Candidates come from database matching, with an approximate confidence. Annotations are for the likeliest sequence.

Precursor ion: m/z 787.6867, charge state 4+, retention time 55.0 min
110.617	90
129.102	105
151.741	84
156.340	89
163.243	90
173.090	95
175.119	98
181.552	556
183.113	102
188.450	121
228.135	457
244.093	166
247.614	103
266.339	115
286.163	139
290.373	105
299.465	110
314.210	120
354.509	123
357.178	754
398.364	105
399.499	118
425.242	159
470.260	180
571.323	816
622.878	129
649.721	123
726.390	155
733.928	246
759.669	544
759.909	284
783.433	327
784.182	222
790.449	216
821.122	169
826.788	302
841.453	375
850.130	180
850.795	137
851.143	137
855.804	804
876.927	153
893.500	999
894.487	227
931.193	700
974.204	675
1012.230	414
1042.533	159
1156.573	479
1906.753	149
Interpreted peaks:
y1 175.119
y5 571.323
y5 2+ 286.163
y12 1042.533
y14 1156.573
y27 3+ 855.804
y28 3+ 893.500
y29 3+ 931.193
y30 3+ 974.204
y31 3+ 1012.230
b2 228.135
b3 357.178
b4 470.260
b26 3+ 826.788
precursor-NH3 4+ 783.433
NE internal 244.093
ILS internal 314.210
Possible sequences: {"INEILSNALKRGEIIAKQGGGGGGGSVPGIER": 0.90}
Modifications: none
Molecular formula: C134H231N43O44
Theoretical neutral mass: 3146.7160 Da
Precursor error: +0.5 ppm
Cleavages seen: 10 of 31
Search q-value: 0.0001
Measured neutral mass: 3146.718 Da

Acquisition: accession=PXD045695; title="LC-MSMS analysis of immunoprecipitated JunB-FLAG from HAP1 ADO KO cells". Organism(s): Homo sapiens. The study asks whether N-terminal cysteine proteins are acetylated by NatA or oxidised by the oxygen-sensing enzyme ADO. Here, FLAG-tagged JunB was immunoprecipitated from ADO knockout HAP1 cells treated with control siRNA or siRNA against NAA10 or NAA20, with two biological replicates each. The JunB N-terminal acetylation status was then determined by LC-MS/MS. The sample: strain: HAP1; material: cells; genotype: ADO knockout, transfected with JUNB-FLAG plasmid; health: chronic myelogenous leukemia derived cell line; treatment: non-targeting control siRNA; dose: 25 nM siRNA; medium: IMDM; extract: JUNB-FLAG immunoprecipitation (Flag-Trap), Arg-C digest. Fragment spectra were generated by HCD and measured on Orbitrap Eclipse.